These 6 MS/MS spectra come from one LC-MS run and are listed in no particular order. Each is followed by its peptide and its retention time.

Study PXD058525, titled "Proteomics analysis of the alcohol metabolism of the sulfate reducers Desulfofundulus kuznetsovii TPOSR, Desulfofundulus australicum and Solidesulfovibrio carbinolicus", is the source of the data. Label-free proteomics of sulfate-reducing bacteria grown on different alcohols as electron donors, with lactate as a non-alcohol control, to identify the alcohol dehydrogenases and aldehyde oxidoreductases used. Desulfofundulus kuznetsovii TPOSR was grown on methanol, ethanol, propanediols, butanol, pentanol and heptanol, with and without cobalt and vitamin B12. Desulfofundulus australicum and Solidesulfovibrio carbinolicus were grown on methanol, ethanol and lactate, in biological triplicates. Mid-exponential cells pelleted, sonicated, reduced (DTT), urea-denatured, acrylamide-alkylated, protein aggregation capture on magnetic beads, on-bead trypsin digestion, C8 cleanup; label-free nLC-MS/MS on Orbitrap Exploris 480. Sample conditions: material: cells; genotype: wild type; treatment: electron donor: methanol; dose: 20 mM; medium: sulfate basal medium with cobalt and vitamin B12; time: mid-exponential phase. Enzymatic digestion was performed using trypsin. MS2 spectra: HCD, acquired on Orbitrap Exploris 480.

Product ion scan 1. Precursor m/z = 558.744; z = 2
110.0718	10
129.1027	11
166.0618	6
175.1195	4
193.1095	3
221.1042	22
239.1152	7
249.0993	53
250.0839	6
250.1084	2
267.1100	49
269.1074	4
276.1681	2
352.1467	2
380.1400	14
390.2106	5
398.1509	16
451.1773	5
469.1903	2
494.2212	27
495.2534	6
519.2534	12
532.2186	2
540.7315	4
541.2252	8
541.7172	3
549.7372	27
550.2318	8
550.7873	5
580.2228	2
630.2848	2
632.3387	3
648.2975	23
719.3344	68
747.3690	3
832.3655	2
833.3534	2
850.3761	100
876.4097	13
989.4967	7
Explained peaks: 175.1195 = y1 +R, 276.1681 = y2 +T, 390.2106 = y3 +N, 519.2534 = y4 +E, 648.2975 = y5 +E, 719.3344 = y6 +A, 850.3761 = y7 +M, 494.2212 = y8(2+) +H, 267.1100 = b2 +EH, 398.1509 = b3 +M, 469.1903 = b4 +A, 630.2848 = y5-H2O, 832.3655 = y7-H2O, 833.3534 = y7-NH3, 249.0993 = b2-H2O, 380.1400 = b3-H2O, 451.1773 = b4-H2O, 580.2228 = b5-H2O, 239.1152 = a2, 549.7372 = precursor-H2O(2+), 550.2318 = precursor-NH3(2+), 269.1074 = internal HM, 110.0718 = imm(H)
Assignment: EHMAEENTR
Confidence in the match: 99%
Alternative assignments: none close
Elution time: 7.1 minutes

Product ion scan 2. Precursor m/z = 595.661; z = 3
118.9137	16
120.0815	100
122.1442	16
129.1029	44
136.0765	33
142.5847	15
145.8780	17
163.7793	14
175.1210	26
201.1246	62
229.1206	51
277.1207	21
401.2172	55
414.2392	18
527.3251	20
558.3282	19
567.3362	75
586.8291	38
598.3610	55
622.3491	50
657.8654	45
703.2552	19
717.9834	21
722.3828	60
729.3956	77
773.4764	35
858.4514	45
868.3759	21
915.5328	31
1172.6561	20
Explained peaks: 175.1210 = y1 +R, 773.4764 = y7, 915.5328 = y9 +AA, 558.3282 = y11(2+) +AE, 1172.6561 = y12 +G, 586.8291 = y12(2+), 622.3491 = y13(2+) +A, 657.8654 = y14(2+) +A, 722.3828 = y15(2+) +E, 229.1206 = b2 +DL, 414.2392 = y8-NH3(2+), 201.1246 = a2
Assignment: DLLEAAGAEAASKLQAAR
Confidence in the match: 99%
Alternative assignments: none close
Elution time: 35.3 minutes

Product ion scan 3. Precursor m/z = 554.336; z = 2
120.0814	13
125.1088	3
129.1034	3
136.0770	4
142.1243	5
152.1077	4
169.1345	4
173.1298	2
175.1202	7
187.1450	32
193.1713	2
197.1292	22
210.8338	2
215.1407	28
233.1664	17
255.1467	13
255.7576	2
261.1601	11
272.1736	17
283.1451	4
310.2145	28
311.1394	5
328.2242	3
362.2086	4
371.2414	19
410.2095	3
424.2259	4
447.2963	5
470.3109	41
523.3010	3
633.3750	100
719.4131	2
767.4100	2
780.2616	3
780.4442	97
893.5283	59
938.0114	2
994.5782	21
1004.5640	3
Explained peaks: 175.1202 = y1 +R, 272.1736 = y2 +P, 371.2414 = y3 +V, 470.3109 = y4 +V, 633.3750 = y5 +Y, 780.4442 = y6 +F, 893.5283 = y7 +L, 994.5782 = y8 +T, 215.1407 = b2 +LT, 328.2242 = b3 +L, 255.1467 = y2-NH3, 197.1292 = b2-H2O, 310.2145 = b3-H2O, 719.4131 = b6-H2O, 187.1450 = a2, 233.1664 = internal LF-CO, 261.1601 = internal LF, 283.1451 = internal FY-CO, 311.1394 = internal FY, 362.2086 = internal TLF, 410.2095 = internal FYV, 424.2259 = internal LFY, 120.0814 = imm(F), 136.0770 = imm(Y)
Assignment: LTLFYVVPR
Confidence in the match: 99%
Alternative assignments: none close
Elution time: 37.2 minutes

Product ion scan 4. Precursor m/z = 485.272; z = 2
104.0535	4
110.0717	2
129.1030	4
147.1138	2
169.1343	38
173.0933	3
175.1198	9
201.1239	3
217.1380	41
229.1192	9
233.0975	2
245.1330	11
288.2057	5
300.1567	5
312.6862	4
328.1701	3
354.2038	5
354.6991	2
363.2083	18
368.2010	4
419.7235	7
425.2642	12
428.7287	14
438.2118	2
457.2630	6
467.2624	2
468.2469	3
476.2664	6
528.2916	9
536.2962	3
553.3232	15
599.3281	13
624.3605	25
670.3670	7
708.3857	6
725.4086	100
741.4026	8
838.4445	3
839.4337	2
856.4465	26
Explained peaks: 175.1198 = y1 +R, 288.2057 = y2 +I, 425.2642 = y3 +H, 553.3232 = y4 +Q, 624.3605 = y5 +A, 312.6862 = y5(2+), 725.4086 = y6 +T, 363.2083 = y6(2+), 856.4465 = y7 +M, 428.7287 = y7(2+), 245.1330 = b2 +LM, 536.2962 = y4-NH3, 708.3857 = y6-NH3, 354.2038 = y6-H2O(2+), 354.6991 = y6-NH3(2+), 838.4445 = y7-H2O, 419.7235 = y7-H2O(2+), 328.1701 = b3-H2O, 217.1380 = a2, 476.2664 = precursor-H2O(2+), 173.0933 = internal TA, 233.0975 = internal MT, 438.2118 = internal TAQH, 104.0535 = imm(M), 110.0717 = imm(H)
Assignment: LMTAQHIR
Confidence in the match: 99%
Alternative assignments: none close
Elution time: 11.7 minutes

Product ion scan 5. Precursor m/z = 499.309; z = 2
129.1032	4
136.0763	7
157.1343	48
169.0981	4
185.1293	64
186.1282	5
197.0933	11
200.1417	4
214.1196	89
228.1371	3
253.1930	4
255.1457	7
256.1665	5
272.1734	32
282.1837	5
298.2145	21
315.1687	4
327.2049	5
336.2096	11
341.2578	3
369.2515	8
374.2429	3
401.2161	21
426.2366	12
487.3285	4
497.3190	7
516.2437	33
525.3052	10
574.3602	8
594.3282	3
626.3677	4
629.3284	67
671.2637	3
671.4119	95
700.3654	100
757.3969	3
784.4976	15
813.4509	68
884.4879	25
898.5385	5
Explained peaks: 374.2429 = y3 +QVK, 487.3285 = y4 +L, 574.3602 = y5 +S, 671.4119 = y6 +P, 336.2096 = y6(2+), 784.4976 = y7 +I, 898.5385 = y8 +N, 214.1196 = b2 +VN, 327.2049 = b3 +I, 129.1032 = y1-H2O, 197.0933 = b2-NH3, 426.2366 = internal PSLQ, 525.3052 = internal PSLQV
Assignment: VNIPSLQVK
Confidence in the match: 99%
Alternative assignments: none close
Elution time: 26.3 minutes

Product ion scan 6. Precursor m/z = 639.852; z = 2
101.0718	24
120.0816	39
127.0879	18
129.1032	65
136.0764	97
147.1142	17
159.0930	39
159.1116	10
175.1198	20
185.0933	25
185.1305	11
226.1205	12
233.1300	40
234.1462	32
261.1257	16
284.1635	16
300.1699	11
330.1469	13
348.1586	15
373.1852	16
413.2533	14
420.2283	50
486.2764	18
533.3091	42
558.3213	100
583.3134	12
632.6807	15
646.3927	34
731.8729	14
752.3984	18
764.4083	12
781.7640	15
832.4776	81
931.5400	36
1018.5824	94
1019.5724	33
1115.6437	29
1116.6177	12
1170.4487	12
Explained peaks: 147.1142 = y1 +K, 234.1462 = y2 +S, 420.2283 = y3 +W, 533.3091 = y4 +L, 646.3927 = y5 +L, 832.4776 = y6 +W, 931.5400 = y7 +V, 1018.5824 = y8 +S, 1115.6437 = y9 +P, 558.3213 = y9(2+), 261.1257 = b2 +YP, 348.1586 = b3 +S, 129.1032 = y1-H2O, 330.1469 = b3-H2O, 233.1300 = a2, 185.0933 = internal PS, 284.1635 = internal PSV, 486.2764 = internal SVWL, 136.0764 = imm(Y), 159.0930 = imm(W)
Assignment: YPSVWLLWSK
Confidence in the match: 99%
Alternative assignments: none close
Elution time: 46.5 minutes